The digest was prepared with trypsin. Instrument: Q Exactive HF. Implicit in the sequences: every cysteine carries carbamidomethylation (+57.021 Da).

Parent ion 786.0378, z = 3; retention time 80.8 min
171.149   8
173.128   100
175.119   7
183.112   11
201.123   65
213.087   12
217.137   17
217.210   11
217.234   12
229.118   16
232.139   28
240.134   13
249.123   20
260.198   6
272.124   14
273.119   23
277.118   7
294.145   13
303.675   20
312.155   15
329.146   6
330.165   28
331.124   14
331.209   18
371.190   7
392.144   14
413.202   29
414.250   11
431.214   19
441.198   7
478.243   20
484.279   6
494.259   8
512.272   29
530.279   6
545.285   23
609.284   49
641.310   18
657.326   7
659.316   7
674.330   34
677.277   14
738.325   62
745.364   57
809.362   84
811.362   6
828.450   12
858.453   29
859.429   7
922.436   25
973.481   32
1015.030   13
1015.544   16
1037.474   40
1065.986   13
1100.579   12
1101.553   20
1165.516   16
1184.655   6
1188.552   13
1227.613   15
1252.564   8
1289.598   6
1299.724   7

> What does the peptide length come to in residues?
Number of residues: 22.

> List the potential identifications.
{"SIETVEVSGTTSQDLAEMM[Oxidation]VGR": "fairly high, 95%"}

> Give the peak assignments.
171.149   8 unassigned
173.128   100 a2+
175.119   7 y1+
183.112   11 b2-H2O+
201.123   65 b2+
213.087   12 unassigned
217.137   17 unassigned
217.210   11 unassigned
217.234   12 unassigned
229.118   16 VE internal
232.139   28 y2+
240.134   13 unassigned
249.123   20 unassigned
260.198   6 unassigned
272.124   14 unassigned
273.119   23 unassigned
277.118   7 unassigned
294.145   13 unassigned
303.675   20 unassigned
312.155   15 b3-H2O+
329.146   6 unassigned
330.165   28 b3+
331.124   14 SQD internal
331.209   18 y3+
371.190   7 unassigned
392.144   14 unassigned
413.202   29 b4-H2O+
414.250   11 unassigned
431.214   19 b4+
441.198   7 unassigned
478.243   20 y4+
484.279   6 unassigned
494.259   8 unassigned
512.272   29 b5-H2O+
530.279   6 b5+
545.285   23 y5-CH4SO+
609.284   49 y5+
641.310   18 b6-H2O+
657.326   7 unassigned
659.316   7 b6+
674.330   34 y6-CH4SO+
677.277   14 unassigned
738.325   62 y6+
745.364   57 y7-CH4SO+
809.362   84 y7+
811.362   6 unassigned
828.450   12 unassigned
858.453   29 y8-CH4SO+
859.429   7 unassigned
922.436   25 y8+
973.481   32 y9-CH4SO+
1015.030   13 unassigned
1015.544   16 unassigned
1037.474   40 y9+
1065.986   13 unassigned
1100.579   12 unassigned
1101.553   20 unassigned
1165.516   16 y10+
1184.655   6 unassigned
1188.552   13 unassigned
1227.613   15 unassigned
1252.564   8 y11+
1289.598   6 unassigned
1299.724   7 unassigned

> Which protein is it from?
ABC transporter ATP-binding protein (IGS65_002670, A0AAX1K4I4), residues 219 to 240.

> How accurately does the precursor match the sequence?
Calc. m/z 786.0384, error -0.8 ppm.

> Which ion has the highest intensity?
The signal at m/z 173.128 is annotated a2+: the first 2 residues (SI), charge 1+, minus CO.

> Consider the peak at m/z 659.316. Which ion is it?
m/z 659.316 corresponds to b6+, i.e. the first 6 residues (SIETVE), charge 1+.